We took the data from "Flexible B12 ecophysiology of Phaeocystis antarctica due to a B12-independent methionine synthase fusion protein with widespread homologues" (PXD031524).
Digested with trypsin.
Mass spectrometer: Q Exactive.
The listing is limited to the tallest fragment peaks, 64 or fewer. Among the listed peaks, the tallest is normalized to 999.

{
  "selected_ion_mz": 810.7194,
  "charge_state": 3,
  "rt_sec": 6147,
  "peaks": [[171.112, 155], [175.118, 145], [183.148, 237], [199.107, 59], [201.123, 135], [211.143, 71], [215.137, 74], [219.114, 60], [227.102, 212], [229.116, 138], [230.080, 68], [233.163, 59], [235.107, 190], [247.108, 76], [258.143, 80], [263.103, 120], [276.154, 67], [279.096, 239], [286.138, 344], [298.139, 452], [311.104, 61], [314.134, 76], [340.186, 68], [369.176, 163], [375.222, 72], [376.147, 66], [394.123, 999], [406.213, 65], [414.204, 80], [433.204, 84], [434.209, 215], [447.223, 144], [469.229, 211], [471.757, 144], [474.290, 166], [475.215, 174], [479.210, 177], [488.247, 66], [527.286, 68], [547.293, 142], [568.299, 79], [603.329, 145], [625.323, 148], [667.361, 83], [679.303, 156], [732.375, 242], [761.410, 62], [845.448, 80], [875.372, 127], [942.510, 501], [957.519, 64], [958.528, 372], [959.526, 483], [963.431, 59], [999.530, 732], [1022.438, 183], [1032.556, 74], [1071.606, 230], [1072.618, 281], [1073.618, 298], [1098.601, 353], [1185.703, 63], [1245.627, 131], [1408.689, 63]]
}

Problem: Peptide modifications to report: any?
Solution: Yes. Modification list: oxidation on M11.

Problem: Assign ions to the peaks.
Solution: 276.154: y2 +EK | 375.222: y3 +V | 474.290: y4 +V | 603.329: y5 +E | 732.375: y6 +E | 845.448: y7 +I | 942.510: y8 +P | 471.757: y8(2+) | 999.530: y9 +G | 1098.601: y10 +V | 1245.627: y11 +M(ox) | 1408.689: y12 +Y | 279.096: b2 +YD | 394.123: b3 +D | 875.372: b8 | 1022.438: b9 +F | 258.143: y2-18 | 298.139: int. PEA | 340.186: int. LPE | 369.176: int. PEAA | 469.229: int. PIEE | 667.361: int. PIEEVV | 679.303: int. PEAAFY

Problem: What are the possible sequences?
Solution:
1. YDDLPEAAFYM(ox)VGPIEEVVEK, probability 0.99